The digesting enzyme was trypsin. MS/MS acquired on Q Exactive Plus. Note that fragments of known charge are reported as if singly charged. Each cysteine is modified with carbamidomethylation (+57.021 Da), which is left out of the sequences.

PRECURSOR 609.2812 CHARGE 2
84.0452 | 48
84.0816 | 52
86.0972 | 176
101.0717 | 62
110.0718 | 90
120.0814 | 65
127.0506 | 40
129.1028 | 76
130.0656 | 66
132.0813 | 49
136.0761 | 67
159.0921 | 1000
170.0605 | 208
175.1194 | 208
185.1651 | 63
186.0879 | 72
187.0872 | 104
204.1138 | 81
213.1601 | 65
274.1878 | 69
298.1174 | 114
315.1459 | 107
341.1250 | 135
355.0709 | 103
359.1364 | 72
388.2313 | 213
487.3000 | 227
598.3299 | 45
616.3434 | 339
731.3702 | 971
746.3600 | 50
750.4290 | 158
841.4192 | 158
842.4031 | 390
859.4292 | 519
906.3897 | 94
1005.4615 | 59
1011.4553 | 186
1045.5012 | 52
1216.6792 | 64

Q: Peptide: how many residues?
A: Length: 10 residues.

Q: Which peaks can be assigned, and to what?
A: 84.05 (E-H2O immonium), 101.07 (Q immonium), 159.09 (W immonium), 175.12 (y1+), 274.19 (y2+), 315.15 (WQ internal), 341.13 (b3-H2O+), 359.14 (b3+), 388.23 (y3+), 487.30 (y4+), 598.33 (y5-H2O+), 616.34 (y5+), 731.37 (y6+), 841.42 (y7-H2O+), 842.40 (y7-NH3+), 859.43 (y7+), 1045.50 (y8+)

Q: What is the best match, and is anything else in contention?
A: GDWQN[+0.9840]EVNVR
Reliability: 99%

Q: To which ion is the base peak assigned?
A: m/z 159.0921 is assigned as W immonium, that is, the immonium ion of tryptophan.

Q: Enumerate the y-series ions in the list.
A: y1, y2, y3, y4, y5, y6, y7 and y8.

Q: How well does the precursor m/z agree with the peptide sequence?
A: The error is +0.5 ppm, given a calculated m/z of 609.2809.